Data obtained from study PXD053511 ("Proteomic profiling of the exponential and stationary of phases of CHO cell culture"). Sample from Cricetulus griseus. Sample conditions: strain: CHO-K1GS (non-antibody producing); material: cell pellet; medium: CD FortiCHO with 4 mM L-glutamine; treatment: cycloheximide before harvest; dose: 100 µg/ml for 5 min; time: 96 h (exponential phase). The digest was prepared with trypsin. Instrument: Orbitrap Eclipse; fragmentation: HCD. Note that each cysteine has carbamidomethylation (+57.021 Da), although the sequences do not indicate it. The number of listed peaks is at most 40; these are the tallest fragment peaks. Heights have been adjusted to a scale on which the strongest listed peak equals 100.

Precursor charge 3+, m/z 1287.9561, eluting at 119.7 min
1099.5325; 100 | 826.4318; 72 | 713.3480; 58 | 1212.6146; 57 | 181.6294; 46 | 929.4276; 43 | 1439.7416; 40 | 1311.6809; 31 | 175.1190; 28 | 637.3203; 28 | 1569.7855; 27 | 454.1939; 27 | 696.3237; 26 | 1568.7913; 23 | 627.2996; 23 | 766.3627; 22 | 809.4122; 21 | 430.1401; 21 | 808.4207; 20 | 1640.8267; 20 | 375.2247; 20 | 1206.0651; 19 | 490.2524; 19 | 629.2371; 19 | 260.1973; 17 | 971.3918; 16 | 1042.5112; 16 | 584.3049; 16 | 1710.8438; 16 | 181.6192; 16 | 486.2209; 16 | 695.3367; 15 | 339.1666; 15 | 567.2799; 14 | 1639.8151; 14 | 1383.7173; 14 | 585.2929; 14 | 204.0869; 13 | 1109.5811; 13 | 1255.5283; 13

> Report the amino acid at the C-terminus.
K, lysine.

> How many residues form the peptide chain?
36 residues in total.

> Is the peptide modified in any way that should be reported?
Nope.

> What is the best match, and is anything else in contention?
QVQDLELPSVEVDPCGDAQAAAEGAVLGLYEFDDLK (very high)

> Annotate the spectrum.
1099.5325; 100 y9 | 826.4318; 72 b7 | 713.3480; 58 b6 | 1212.6146; 57 y10 | 181.6294; 46 ? | 929.4276; 43 y7 | 1439.7416; 40 y13 | 1311.6809; 31 y11 | 175.1190; 28 ? | 637.3203; 28 y5 | 1569.7855; 27 y14 M+1 | 454.1939; 27 b4-NH3 | 696.3237; 26 b6-NH3 | 1568.7913; 23 y14 | 627.2996; 23 internal PSVEVD | 766.3627; 22 y6 | 809.4122; 21 b7-NH3 | 430.1401; 21 internal DPCG | 808.4207; 20 b7-H2O | 1640.8267; 20 y15 M+1 | 375.2247; 20 y3 | 1206.0651; 19 ? | 490.2524; 19 y4 | 629.2371; 19 internal PCGDAQ | 260.1973; 17 y2 | 971.3918; 16 ? | 1042.5112; 16 y8 | 584.3049; 16 b5 | 1710.8438; 16 ? | 181.6192; 16 ? | 486.2209; 16 internal QDLE | 695.3367; 15 b6-H2O | 339.1666; 15 b3-NH3 | 567.2799; 14 b5-NH3 | 1639.8151; 14 y15 | 1383.7173; 14 ? | 585.2929; 14 ? | 204.0869; 13 ? | 1109.5811; 13 b10 | 1255.5283; 13 ?